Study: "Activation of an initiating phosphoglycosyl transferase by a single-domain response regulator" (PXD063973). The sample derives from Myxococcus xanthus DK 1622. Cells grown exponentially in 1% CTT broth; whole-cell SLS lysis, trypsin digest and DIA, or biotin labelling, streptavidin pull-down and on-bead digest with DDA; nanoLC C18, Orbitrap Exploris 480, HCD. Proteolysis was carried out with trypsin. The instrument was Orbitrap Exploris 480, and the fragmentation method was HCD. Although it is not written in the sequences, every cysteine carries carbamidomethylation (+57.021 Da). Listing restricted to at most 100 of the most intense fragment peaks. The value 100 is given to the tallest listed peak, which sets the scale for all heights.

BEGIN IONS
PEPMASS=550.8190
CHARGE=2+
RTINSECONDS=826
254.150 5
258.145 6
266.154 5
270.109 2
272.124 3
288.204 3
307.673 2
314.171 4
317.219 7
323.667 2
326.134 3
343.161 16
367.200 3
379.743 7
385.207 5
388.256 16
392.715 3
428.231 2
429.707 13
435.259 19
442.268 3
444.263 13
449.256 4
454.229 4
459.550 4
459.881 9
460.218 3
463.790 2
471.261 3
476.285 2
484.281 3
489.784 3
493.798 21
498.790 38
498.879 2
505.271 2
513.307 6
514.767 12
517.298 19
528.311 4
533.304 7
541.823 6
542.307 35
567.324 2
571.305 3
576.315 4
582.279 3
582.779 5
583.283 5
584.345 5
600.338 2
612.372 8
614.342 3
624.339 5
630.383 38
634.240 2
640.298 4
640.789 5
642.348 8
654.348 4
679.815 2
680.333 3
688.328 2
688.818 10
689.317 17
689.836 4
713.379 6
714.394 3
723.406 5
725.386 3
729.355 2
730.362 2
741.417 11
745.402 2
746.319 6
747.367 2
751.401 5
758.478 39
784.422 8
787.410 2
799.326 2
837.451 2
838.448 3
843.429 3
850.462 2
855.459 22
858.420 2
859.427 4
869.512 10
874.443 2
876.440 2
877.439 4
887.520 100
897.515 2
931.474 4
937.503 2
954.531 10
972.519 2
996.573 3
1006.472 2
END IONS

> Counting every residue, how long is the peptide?
10 residues.

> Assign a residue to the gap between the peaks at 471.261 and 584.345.
The gap equals 113.084 and corresponds to leucine or isoleucine (L/I), which has a residue mass of 113.084.

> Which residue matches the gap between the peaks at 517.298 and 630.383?
Measured gap 113.085 versus residue mass 113.084: a match to leucine or isoleucine (L/I).

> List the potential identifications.
NVEKLEAAVK
P(correct): 99%

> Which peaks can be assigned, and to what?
[(887.520, "y8"), (758.478, "y7"), (630.383, "y6"), (542.307, "parent-NH3++"), (855.459, "b8"), (493.798, "y9++"), (435.259, "y8-H2O++"), (517.298, "y5"), (388.256, "y4"), (343.161, "b3"), (444.263, "y8++"), (869.512, "y8-H2O"), (954.531, "b9"), (784.422, "b7"), (612.372, "y6-H2O"), (379.743, "y7++"), (317.219, "y3"), (258.145, "EK internal"), (713.379, "b6"), (385.207, "LEAA internal"), (584.345, "b5"), (454.229, "b4-NH3"), (314.171, "LEA internal"), (326.134, "b3-NH3"), (471.261, "b4"), (442.268, "KLEA internal"), (392.715, "b7++"), (272.124, "EAA internal"), (837.451, "b8-H2O"), (428.231, "b8++"), (937.503, "b9-NH3")]

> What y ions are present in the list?
y3, y4, y5, y6, y7, y8 and y9.

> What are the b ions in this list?
b3, b4, b5, b6, b7, b8 and b9.